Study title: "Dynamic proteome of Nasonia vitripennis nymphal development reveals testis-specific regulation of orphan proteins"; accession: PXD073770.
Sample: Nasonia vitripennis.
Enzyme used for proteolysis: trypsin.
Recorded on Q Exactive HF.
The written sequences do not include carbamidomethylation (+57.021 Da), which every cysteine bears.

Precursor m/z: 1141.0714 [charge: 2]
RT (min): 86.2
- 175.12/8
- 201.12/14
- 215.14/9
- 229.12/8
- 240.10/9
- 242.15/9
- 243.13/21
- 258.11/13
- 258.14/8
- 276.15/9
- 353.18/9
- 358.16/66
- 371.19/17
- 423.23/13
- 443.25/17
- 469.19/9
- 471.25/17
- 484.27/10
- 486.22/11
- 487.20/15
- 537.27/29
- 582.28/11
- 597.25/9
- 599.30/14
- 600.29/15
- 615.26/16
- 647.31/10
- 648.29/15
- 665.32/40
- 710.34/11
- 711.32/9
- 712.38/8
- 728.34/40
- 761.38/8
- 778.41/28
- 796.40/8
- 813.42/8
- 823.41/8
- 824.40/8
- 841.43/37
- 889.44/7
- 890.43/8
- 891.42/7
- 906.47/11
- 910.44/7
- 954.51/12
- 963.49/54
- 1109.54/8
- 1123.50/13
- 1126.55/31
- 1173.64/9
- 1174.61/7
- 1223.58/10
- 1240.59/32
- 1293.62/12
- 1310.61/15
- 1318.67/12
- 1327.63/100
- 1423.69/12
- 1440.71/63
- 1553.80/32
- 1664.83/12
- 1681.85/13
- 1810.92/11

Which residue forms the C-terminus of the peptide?
Lysine (K).

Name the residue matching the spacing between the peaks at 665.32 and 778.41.
Between the peaks lies a gap of 113.09, matching leucine or isoleucine (L/I), for which the residue mass is 113.08.

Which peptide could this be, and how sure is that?
1. IEDIEQLLSNYGQIQNFEK - 99%

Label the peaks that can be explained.
276.15  y2
423.23  y3
537.27  y4
665.32  y5
778.41  y6
906.47  y7
963.49  y8
1126.55  y9
1240.59  y10
1327.63  y11
1440.71  y12
1553.80  y13
1681.85  y14
243.13  b2
358.16  b3
471.25  b4
600.29  b5
728.34  b6
841.43  b7
954.51  b8
258.14  y2-H2O
647.31  y5-H2O
648.29  y5-NH3
761.38  y6-NH3
889.44  y7-NH3
1310.61  y11-NH3
1423.69  y12-NH3
1664.83  y14-NH3
582.28  b5-H2O
710.34  b6-H2O
711.32  b6-NH3
823.41  b7-H2O
824.40  b7-NH3
215.14  a2
443.25  a4
201.12  LS internal
229.12  DI internal
240.10  EQ-H2O internal
242.15  QL internal
258.11  EQ internal
353.18  IEQ-H2O internal
371.19  IEQ internal
484.27  IEQL internal
486.22  DIEQ internal
487.20  EDIE internal
890.43  y7-NH3 iso1